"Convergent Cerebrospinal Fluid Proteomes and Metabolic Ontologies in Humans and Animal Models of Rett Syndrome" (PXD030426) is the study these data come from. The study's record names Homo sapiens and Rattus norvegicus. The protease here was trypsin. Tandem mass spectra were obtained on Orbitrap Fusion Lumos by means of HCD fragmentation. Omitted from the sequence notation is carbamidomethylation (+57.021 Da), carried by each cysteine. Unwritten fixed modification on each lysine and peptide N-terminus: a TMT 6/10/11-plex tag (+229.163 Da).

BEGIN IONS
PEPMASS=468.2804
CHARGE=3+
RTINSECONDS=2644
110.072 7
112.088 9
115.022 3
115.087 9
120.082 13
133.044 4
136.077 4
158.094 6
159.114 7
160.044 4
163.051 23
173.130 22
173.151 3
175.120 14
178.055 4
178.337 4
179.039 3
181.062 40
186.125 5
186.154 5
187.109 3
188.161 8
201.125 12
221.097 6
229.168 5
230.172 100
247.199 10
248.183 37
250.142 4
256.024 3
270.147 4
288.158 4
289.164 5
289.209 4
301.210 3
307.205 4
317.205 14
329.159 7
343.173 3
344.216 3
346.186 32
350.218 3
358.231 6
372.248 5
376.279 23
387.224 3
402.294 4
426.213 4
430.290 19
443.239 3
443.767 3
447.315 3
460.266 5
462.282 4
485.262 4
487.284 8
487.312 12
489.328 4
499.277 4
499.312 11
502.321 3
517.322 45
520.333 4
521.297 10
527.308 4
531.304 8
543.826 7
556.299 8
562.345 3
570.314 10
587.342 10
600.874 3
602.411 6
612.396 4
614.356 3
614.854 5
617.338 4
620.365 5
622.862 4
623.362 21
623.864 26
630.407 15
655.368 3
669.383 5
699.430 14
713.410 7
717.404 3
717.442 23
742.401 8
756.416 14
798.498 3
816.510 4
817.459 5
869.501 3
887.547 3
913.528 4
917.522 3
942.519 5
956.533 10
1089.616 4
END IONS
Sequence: SISISVAR[Methyl]GGGR, 90%
Modifications: methylation on R8
Formula: C56[13C]4H108N19[15N]O18
Protein's organism: Homo sapiens
Neutral mass: 1401.819 Da
Peak identities: immonium R-NH3 at 112.088, y1-NH3 at 158.094, y1 at 175.120, tag ion at 230.172, y5-NH3^2 at 250.142, int. SIS-H2O at 270.147, int. SIS at 288.158, y3 at 289.164, a1 at 289.209, b1 at 317.205, y4-NH3 at 329.159, y4 at 346.186, y8^2 at 387.224, a2 at 402.294, b2 at 430.290, y9^2 at 443.767, parent-H2O^3 at 462.282, y10^2 at 487.284, a3 at 489.328, y5-NH3 at 499.277, b3-H2O at 499.312, b3 at 517.322, b8-H2O^2 at 520.333, y11^2 at 543.826, y6-NH3 at 570.314, y6 at 587.342, a4 at 602.411, b4-H2O at 612.396, b4 at 630.407, y7-NH3 at 669.383, b5-H2O at 699.430, b5 at 717.442, y8-NH3 at 756.416, b6-H2O at 798.498, b6 at 816.510, y9-NH3 at 869.501, b7 at 887.547, y10-NH3 at 956.533